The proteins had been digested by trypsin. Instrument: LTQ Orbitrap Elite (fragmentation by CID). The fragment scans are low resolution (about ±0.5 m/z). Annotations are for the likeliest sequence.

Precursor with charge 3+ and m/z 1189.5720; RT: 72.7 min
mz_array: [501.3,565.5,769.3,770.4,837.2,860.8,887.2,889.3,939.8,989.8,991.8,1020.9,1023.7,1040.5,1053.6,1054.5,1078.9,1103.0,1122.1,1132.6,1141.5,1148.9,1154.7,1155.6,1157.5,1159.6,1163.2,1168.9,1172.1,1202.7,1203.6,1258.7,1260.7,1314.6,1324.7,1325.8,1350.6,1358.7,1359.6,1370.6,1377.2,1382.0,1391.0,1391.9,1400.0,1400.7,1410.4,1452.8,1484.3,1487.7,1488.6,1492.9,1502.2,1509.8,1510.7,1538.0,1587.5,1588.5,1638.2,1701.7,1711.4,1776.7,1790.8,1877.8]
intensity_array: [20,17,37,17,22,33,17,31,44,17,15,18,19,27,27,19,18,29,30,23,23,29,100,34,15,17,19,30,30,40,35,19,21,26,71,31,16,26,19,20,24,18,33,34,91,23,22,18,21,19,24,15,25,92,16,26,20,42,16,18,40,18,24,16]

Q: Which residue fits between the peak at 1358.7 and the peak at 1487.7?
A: The separation is 129.0, consistent with glutamate (E) at residue mass 129.0.

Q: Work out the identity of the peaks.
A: y5 at 565.5; y7 at 769.3; y10 at 1053.6; y13 at 1324.7; y14 at 1452.8; y15 at 1509.8; y17 2+ at 860.8; y18 2+ at 889.3; y19 at 1877.8; y19 2+ at 939.8; y21 2+ at 1040.5; b11 at 1202.7; b13 at 1358.7; b14 at 1487.7; b17 at 1790.8; b22 2+ at 1122.1; b26 2+ at 1314.6; b27 2+ at 1350.6; b28 2+ at 1400.0; b30 2+ at 1502.2; b17-H2O 2+ at 887.2; b28-H2O 2+ at 1391.0; y11 or y23 2+ at 1154.7; y7 iso1 at 770.4; y10 iso1 at 1054.5; b11 iso1 at 1203.6; y13 iso1 at 1325.8; b13 iso1 at 1359.6; y15 iso1 at 1510.7

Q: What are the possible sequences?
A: TPGHPEYGYTVGVETTTGPLGQGITNAVGM(+15.99)AM(+15.99)AEK [0.90]

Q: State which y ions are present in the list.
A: y5, y7, y10, y13, y14, y15, y17, y18, y19 and y21.